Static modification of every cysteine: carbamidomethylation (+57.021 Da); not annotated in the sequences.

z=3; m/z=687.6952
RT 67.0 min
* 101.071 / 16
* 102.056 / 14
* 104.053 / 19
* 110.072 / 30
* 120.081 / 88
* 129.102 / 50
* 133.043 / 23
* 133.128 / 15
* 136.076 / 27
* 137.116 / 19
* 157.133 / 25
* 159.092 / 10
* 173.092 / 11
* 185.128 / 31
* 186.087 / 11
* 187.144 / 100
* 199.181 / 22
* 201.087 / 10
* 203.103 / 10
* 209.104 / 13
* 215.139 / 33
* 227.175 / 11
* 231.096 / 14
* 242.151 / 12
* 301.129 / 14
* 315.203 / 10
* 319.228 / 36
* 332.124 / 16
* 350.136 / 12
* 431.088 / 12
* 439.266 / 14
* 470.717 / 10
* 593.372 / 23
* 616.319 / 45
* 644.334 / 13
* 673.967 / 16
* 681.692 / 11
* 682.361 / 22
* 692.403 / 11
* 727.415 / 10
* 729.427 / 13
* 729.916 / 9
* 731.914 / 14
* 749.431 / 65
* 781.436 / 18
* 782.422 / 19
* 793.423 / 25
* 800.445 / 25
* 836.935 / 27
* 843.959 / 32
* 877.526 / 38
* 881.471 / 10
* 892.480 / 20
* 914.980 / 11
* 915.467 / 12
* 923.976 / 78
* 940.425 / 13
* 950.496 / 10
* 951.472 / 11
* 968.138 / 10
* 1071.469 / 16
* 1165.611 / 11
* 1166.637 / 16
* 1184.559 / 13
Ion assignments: 692.403 = y6, 749.431 = y7 +G, 877.526 = y8 +K, 439.266 = y8(2+), 731.914 = y13(2+), 800.445 = y14(2+) +H, 843.959 = y15(2+) +S, 923.976 = y16(2+) +C, 616.319 = y16(3+), 215.139 = b2 +TI, 940.425 = b8, 470.717 = b8(2+), 1071.469 = b9 +M, 1184.559 = b10 +I, 915.467 = y16-NH3(2+), 187.144 = a2, 681.692 = parent-H2O(3+), 101.071 = Imm-Q, 104.053 = Imm-M, 110.072 = Imm-H, 120.081 = Imm-F, 133.043 = Imm-C(cam)
Shortlist:
  TICSHVQNMIKGVTLGFR - very strong, 99%
PTMs: only the fixed ones | Monoisotopic mass: 2060.0659 Da | Share of listed intensity explained: 50% | Bond coverage: 9 of 17 | From protein: Large ribosomal subunit protein uL6 (RPL9, P32969) | Measured neutral mass: 2060.064 Da | Order taken from the database: T1-I2, V6-N8, V13-R18

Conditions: Organism(s): Homo sapiens. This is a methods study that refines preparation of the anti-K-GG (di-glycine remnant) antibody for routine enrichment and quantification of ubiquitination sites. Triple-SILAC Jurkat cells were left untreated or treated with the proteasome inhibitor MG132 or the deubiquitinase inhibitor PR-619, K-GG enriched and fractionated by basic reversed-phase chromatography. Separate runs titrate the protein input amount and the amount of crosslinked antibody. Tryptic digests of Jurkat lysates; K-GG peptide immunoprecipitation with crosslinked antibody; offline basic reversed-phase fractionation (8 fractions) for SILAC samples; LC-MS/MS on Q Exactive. Recorded for this sample: strain: Jurkat; extract: K-GG peptide immunoprecipitation; method: SILAC triple labelling (light/medium/heavy), basic reversed-phase fractionation; fraction: basic reversed-phase fraction 7. The digest was prepared with trypsin. Frag. method: HCD.